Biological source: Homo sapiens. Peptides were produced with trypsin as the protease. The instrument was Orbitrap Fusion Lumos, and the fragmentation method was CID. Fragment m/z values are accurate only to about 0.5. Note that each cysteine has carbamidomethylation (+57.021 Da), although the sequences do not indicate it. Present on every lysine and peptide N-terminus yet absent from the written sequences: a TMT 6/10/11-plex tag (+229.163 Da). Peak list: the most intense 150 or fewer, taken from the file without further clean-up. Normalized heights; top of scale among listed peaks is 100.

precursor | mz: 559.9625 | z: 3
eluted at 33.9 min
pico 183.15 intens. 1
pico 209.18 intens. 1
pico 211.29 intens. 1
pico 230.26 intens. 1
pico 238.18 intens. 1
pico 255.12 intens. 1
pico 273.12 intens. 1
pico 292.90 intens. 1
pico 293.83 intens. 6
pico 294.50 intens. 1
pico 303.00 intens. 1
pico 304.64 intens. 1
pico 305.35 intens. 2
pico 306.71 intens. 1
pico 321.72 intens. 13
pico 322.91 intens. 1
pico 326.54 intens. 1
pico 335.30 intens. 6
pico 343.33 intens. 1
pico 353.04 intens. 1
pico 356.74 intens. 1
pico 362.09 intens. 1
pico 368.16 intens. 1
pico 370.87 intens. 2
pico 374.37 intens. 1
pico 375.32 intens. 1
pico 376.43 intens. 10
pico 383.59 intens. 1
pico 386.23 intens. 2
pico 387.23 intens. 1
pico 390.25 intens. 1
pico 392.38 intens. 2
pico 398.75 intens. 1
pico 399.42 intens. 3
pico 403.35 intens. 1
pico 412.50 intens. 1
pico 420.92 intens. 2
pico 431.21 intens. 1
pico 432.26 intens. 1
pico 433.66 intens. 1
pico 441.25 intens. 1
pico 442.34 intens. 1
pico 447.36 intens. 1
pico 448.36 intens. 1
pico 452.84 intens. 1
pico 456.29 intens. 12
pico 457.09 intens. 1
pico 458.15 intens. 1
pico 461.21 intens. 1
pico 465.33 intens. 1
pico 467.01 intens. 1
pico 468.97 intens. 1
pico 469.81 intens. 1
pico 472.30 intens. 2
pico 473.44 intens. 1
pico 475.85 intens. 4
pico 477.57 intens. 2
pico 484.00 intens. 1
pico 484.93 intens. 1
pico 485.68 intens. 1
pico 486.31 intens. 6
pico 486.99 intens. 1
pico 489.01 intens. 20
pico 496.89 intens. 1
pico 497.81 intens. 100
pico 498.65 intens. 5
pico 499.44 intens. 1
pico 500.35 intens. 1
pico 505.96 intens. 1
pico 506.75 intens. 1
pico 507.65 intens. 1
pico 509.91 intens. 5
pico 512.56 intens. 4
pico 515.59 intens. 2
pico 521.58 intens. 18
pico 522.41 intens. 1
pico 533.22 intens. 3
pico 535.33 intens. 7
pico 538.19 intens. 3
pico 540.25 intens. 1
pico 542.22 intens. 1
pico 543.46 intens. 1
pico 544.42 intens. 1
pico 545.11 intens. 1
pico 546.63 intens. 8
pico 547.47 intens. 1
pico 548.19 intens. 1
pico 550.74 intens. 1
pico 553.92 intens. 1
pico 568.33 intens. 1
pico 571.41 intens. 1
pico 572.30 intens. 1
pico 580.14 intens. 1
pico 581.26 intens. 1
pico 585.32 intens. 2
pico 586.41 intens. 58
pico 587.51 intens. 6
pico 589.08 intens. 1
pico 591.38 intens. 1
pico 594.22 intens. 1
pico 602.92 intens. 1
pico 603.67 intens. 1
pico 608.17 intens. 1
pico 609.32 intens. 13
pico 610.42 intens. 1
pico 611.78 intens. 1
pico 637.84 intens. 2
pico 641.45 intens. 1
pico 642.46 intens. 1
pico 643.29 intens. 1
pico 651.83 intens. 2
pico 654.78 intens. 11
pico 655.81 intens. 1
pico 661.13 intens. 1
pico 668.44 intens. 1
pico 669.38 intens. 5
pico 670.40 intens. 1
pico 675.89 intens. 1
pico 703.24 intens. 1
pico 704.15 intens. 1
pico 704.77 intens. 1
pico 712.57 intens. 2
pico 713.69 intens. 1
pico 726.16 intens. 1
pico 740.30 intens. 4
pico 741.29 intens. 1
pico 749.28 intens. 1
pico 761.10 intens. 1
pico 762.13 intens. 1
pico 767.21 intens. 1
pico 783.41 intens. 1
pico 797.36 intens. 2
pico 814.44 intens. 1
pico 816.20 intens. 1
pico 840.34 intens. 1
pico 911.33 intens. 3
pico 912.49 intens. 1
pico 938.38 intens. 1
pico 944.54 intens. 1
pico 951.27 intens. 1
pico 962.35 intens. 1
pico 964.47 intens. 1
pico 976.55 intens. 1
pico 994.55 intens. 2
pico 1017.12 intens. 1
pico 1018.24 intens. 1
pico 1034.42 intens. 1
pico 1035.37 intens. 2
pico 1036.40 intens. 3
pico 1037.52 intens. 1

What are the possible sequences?
LEHMGNT[Phospho]PLK [near certain, 99%]

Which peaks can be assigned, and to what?
293.83 (y3^2), 335.30 (y4-H3PO4^2), 370.87 (b4^2), 376.43 (y1), 392.38 (y5-H3PO4^2), 399.42 (b5^2), 456.29 (b6^2), 486.31 (y7-H3PO4^2), 489.01 (y2), 497.81 (b7-H3PO4^2), 535.33 (y7^2), 586.41 (y3), 587.51 (y3 M+1), 609.32 (b3), 610.42 (b3 M+1), 651.83 (b9^2), 669.38 (y4-H3PO4), 670.40 (y4-H3PO4 M+1), 740.30 (b4), 741.29 (b4 M+1), 911.33 (b6), 912.49 (b6 M+1)

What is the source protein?
Zinc finger protein 711 (ZNF711, Q9Y462), residues 215 to 224.